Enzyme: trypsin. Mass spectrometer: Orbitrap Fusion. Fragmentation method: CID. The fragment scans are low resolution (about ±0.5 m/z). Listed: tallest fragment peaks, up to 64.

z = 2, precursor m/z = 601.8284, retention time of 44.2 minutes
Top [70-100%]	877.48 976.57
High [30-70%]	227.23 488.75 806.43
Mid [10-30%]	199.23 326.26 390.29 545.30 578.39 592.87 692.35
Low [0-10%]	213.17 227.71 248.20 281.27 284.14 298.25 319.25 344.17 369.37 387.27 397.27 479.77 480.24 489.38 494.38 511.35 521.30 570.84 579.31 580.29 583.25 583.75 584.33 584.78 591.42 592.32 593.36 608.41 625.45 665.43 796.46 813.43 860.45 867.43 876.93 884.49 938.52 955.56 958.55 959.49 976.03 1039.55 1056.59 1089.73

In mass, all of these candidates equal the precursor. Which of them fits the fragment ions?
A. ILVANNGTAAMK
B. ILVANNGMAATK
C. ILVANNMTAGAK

Choice B (ILVANNGMAATK).

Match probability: 0.99
Fragment ions:
- 199.23: a2
- 227.23: b2
- 248.20: y2
- 298.25: a3
- 319.25: y3
- 326.26: b3
- 369.37: a4
- 390.29: y4
- 397.27: b4
- 488.75: y10++
- 494.38: b5-NH3
- 511.35: b5
- 521.30: y5
- 545.30: y11++
- 578.39: y6
- 579.31: y6 iso1
- 592.87: p-H2O++
- 608.41: b6-NH3
- 625.45: b6
- 665.43: b7-NH3
- 692.35: y7
- 796.46: b8-NH3
- 806.43: y8
- 813.43: b8
- 867.43: b9-NH3
- 877.48: y9
- 884.49: b9
- 938.52: b10-NH3
- 955.56: b10
- 958.55: y10-H2O
- 959.49: y10-NH3
- 976.57: y10
- 1056.59: b11